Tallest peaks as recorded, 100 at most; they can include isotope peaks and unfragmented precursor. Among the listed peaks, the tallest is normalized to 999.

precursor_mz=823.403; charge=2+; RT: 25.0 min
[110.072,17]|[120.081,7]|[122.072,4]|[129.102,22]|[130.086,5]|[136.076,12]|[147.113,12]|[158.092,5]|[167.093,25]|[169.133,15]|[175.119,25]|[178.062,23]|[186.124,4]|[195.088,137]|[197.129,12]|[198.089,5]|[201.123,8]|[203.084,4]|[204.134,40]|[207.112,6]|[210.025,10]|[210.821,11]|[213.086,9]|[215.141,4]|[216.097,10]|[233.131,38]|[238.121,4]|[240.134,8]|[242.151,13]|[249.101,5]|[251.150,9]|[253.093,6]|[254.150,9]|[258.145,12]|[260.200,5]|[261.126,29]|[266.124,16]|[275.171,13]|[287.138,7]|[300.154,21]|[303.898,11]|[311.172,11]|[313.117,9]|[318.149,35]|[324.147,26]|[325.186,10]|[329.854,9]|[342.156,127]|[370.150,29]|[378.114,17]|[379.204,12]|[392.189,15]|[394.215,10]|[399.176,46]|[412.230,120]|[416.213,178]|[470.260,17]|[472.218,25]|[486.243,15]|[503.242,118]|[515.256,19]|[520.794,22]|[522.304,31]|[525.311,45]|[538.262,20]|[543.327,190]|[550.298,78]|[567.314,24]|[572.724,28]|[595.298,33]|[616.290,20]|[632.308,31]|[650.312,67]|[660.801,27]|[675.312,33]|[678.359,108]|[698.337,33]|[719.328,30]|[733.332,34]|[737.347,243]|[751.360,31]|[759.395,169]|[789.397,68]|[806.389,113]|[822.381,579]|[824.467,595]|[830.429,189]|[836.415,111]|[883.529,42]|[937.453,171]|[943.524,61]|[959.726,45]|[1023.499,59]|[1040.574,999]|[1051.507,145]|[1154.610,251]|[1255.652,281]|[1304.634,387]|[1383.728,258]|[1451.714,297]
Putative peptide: GHFGPVNTVSFSPDGK
Match confidence: very strong
Competing matches: n/a
Molecular formula: C74H108N20O23; Matched intensity: 25%; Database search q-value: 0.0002; Stretches of unproven order: G1-H2, P5-V6, P13-D14
Peak annotations:
1451.714  y14+
737.347  y7+
416.213  y4+
937.453  y9+
1051.507  y10+
195.088  b2+
342.156  b3+
503.242  y5+
836.415  y8+
650.312  y6+
399.176  b4+
204.134  y2+
595.298  b6+
632.308  y6-H2O+
324.147  b3-H2O+
167.093  a2+
129.102  y1-H2O+
110.072  Imm-H
147.113  y1+
311.172  PVN internal
254.150  GPV internal
120.081  Imm-F
130.086  y1-NH3+
186.124  y2-H2O+

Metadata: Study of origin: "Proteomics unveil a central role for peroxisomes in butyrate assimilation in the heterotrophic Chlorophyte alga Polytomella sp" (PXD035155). Species of origin: Polytomella sp. SAG 198.80. Sample details: strain: SAG 198.80; material: cells; medium: HAP medium with acetate (1 gC/L); time: exponential growth phase. The proteins were cleaved with trypsin. Mass spectrometer: Q Exactive HF.